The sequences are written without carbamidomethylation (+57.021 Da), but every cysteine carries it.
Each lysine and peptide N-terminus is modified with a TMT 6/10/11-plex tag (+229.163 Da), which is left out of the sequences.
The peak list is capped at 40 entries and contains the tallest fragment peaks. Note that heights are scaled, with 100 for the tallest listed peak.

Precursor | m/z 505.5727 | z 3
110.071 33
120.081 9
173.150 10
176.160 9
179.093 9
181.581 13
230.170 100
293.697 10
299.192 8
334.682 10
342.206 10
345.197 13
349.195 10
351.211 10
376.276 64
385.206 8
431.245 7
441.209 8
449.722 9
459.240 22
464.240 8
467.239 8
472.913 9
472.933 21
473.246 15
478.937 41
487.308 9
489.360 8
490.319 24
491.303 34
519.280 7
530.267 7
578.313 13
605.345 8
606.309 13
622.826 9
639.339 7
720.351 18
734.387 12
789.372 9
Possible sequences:
#1 DNFNS[Phospho]HDK - 0.99
Molecular formula: C56[13C]8H98N15[15N]2O23P | Monoisotopic mass: 1513.6968 Da | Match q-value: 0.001 | Precursor neutral mass: 1513.696 Da | Order taken from the database: S5-H6
Interpreted peaks: imm. H 110.071; imm. F 120.081; cleaved tag 230.170; b1 345.197; y4-H3PO4++ 349.195; y1 376.276; a2 431.245; b2 459.240; p-H3PO4+++ 472.913; p-H3PO4+++ iso1 473.246; y2 491.303; a3 578.313; b3 606.309; b4 720.351; b5-H3PO4 789.372

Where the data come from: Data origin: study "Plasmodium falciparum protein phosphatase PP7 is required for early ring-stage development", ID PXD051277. The sample was prepared from Plasmodium falciparum 3D7. Sample conditions: strain: 3D7 DiCre PP7-HA:loxP; material: schizonts (saponin-lysed parasite pellet); medium: RPMI 1640 with Albumax II in human erythrocytes; extract: SMOAC phosphopeptide enrichment, basic reversed-phase fractionation; tmt channels: vehicle (DMSO) vs rapamycin-induced PP7 disruption, 5 each; fraction: fraction 4. The proteins underwent trypsin digestion. The peptide ions were fragmented by HCD; the mass spectrometer was Orbitrap Eclipse.